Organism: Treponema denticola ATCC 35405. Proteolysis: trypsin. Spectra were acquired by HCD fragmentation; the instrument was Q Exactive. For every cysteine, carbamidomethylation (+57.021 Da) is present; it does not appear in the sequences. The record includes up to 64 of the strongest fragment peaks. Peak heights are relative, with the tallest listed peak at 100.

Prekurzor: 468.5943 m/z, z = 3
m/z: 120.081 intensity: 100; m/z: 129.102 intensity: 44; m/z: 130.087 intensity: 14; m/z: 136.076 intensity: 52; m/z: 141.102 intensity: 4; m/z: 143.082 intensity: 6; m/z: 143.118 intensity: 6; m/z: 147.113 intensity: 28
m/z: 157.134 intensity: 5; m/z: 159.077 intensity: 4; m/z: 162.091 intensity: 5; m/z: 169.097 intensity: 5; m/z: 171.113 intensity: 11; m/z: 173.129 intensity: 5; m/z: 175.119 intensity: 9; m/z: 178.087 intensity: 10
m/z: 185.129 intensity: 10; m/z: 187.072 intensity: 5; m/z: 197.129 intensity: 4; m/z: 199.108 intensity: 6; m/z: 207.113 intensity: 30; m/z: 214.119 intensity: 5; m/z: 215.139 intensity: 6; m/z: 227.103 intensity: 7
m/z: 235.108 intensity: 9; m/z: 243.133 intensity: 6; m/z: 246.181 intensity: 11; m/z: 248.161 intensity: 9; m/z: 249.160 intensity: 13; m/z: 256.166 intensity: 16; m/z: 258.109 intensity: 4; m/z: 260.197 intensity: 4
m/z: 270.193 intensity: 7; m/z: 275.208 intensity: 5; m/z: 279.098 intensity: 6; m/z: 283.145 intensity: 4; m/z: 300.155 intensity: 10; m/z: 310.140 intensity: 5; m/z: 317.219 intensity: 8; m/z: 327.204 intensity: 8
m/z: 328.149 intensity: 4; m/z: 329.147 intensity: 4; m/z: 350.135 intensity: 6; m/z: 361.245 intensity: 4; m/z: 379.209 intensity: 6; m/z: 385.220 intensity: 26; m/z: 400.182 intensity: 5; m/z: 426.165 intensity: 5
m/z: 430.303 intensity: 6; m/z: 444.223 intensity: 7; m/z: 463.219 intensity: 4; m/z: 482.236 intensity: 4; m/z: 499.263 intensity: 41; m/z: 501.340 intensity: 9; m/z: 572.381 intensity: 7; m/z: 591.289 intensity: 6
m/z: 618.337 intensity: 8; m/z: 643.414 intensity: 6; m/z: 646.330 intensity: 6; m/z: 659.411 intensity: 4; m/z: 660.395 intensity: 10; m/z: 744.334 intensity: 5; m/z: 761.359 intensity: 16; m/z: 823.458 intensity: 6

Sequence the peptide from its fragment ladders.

The precursor ion (m/z 468.5943, charge 3+) has a neutral mass of 1402.761 Da.

y series | from C-terminus | start H2O + H+ (19.018):
y1 147.113: +128.095 = K
y2 246.181: +99.068 = V
y3 317.219: +71.038 = A
y4 430.303: +113.084 = L/I
y5 501.340: +71.037 = A
y6 572.381: +71.041 = A
y7 643.414: +71.033 = A
How far from the last y ion to MH+? 760.35 = a gap of unknown composition

Take a proton (1.007) as the start and read the b series from the N-terminus:
b2 270.193: +269.186 = possibly L/I + R
b3 385.220: +115.027 = D
b4 499.263: +114.043 = N
b5 646.330: +147.067 = F
b6 761.359: +115.029 = D

What the steps support is [gap 269.186]DNFDAAALAVK; they leave the rest open. L = Leu or Ile.

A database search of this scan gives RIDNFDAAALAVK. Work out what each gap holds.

- RI: calculated 269.185, observed 269.186
The whole peptide comes to 1402.757 Da, against 1402.761 measured.

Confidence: firm
Fragment assignments:
y1 147.11
y2 246.18
y3 317.22
y4 430.30
y5 501.34
y6 572.38
y7 643.41
b2 270.19
b3 385.22
b4 499.26
b5 646.33
b6 761.36
y1-H2O 129.10
y1-NH3 130.09
b4-NH3 482.24
b6-NH3 744.33
a5 618.34
internal AA 143.08
internal AV-CO 143.12
internal AL-CO 157.13
internal DA-CO 159.08
internal AV 171.11
internal AL 185.13
internal DA 187.07
internal AAA 214.12
internal AAL 256.17
internal DAA 258.11
internal AAAL 327.20
internal DAAA 329.15
imm F 120.08